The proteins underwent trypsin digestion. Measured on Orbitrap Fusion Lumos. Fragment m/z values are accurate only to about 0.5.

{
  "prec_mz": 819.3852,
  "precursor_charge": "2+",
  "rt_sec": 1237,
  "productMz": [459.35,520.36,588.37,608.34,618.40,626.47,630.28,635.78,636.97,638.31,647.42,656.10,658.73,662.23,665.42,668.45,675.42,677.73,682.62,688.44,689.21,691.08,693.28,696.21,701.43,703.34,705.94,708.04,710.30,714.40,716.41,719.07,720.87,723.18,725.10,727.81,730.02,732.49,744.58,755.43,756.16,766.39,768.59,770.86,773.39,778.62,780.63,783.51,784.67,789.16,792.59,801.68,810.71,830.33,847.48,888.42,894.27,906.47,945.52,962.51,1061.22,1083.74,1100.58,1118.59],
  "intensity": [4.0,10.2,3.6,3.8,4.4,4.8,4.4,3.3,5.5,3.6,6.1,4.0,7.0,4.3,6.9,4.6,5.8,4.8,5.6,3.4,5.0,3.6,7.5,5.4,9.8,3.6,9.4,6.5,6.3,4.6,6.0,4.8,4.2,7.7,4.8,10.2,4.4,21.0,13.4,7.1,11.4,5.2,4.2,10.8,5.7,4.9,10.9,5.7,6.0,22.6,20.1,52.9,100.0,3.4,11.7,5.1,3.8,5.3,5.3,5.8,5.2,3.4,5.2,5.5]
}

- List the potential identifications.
  * RTFDRDDGSEGQVR | confident

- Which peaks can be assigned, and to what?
  y4 (459.35), y5 (588.37), y6 (675.42), y7 (732.49), y8 (847.48), y9 (962.51), y10 (1118.59), b4 (520.36), b7 (906.47), y7-18 (714.40), y10-18 (1100.58), b6-18 (773.39), b7-18 (888.42), prec-18^2 (810.71)

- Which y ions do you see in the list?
  y4, y5, y6, y7, y8, y9 and y10.